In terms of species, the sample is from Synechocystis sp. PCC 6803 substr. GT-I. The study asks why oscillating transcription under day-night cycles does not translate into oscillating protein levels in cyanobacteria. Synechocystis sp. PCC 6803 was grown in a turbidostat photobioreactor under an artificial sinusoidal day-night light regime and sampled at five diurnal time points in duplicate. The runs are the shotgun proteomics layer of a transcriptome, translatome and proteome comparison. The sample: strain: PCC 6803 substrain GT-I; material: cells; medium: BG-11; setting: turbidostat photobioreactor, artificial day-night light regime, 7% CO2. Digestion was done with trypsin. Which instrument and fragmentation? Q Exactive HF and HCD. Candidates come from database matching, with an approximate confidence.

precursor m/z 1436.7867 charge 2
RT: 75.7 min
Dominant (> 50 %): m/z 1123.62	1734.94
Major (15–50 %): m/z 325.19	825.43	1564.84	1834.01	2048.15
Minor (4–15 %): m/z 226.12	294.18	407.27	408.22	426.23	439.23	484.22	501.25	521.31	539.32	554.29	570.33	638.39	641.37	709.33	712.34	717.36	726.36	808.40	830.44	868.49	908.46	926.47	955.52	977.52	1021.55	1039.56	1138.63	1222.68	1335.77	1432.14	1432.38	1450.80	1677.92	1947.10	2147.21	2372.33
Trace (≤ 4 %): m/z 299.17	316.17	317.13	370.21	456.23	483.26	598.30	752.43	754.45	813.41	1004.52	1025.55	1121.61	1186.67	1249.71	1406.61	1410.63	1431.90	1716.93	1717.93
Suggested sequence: IAMANPQVTLVGINDLVPASNLAYLFK
Assignment confidence: 99%
Runners-up: none found
Modifications: none | Intensity explained: 86% | Bonds covered: 21 of 26 | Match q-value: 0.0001 | Observed mass: 2871.559 Da
Ion assignments: PQ internal 226.12 | y(2) 294.18 | NLA internal 299.17 | b(3) 316.17 | MAN internal 317.13 | PQV internal 325.19 | y(3) 407.27 | PQVT internal 426.23 | NPQV internal 439.23 | PASNL internal 483.26 | b(5)-NH3 484.22 | b(5) 501.25 | PQVTL internal 539.32 | PASNLA internal 554.29 | y(4) 570.33 | b(6) 598.30 | PQVTLV internal 638.39 | y(5) 641.37 | b(7)-NH3 709.33 | b(7) 726.36 | y(6) 754.45 | b(8)-NH3 808.40 | b(8) 825.43 | y(7) 868.49 | b(9)-H2O 908.46 | b(9) 926.47 | y(8) 955.52 | b(10)-H2O 1021.55 | b(10) 1039.56 | b(11)-NH3 1121.61 | y(10) 1123.62 | b(11) 1138.63 | y(22)^2+ 1186.67 | y(11) 1222.68 | y(12) 1335.77 | y(13) 1450.80 | y(14) 1564.84 | y(15) 1677.92 | y(16)-H2O 1716.93 | y(16)-NH3 1717.93 | y(16) 1734.94 | y(17) 1834.01 | y(18) 1947.10 | y(19) 2048.15 | y(20) 2147.21 | y(22) 2372.33